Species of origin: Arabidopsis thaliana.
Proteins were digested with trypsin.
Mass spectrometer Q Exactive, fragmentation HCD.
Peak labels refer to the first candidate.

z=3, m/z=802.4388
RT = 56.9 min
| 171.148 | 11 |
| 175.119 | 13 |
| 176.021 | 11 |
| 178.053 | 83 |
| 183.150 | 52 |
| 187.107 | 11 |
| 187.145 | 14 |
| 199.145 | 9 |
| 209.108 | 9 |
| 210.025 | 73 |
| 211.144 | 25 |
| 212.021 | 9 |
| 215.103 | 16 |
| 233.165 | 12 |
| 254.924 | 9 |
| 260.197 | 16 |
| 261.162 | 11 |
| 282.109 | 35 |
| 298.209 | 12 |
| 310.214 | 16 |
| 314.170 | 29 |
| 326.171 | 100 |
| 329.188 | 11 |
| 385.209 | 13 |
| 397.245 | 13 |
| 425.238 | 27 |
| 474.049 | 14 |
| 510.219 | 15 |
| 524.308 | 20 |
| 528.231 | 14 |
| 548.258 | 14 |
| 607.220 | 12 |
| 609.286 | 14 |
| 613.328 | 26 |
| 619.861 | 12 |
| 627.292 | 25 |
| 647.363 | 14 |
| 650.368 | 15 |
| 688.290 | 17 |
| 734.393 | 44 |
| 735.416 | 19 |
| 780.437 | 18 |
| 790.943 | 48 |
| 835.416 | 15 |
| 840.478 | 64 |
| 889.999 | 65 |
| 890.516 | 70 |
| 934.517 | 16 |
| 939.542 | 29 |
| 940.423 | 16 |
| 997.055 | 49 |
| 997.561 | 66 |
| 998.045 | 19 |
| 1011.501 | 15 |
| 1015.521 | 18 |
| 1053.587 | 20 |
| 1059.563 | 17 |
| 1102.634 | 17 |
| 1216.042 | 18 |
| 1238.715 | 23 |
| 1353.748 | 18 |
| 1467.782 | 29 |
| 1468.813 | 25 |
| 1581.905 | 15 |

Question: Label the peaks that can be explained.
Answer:
326.171 → internal-PLD
997.561 → y19 2+ iso1
889.999 → y17 2+
840.478 → y16 2+
997.055 → y19 2+
790.943 → y15 2+
734.393 → y14 2+
282.109 → b3-H2O
939.542 → y18 2+
314.170 → internal-DVV
1467.782 → y14
425.238 → internal-PLDV
627.292 → b6
1238.715 → y12
1053.587 → y20 2+
524.308 → internal-PLDVV
1353.748 → y13
260.197 → y2
510.219 → b5-H2O
528.231 → b5
187.145 → y3 2+
609.286 → b6-H2O
298.209 → internal-VVV
619.861 → y12 2+

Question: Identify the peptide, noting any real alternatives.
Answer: DSPLDVVVINDTGGVKQASHLLK (very strong)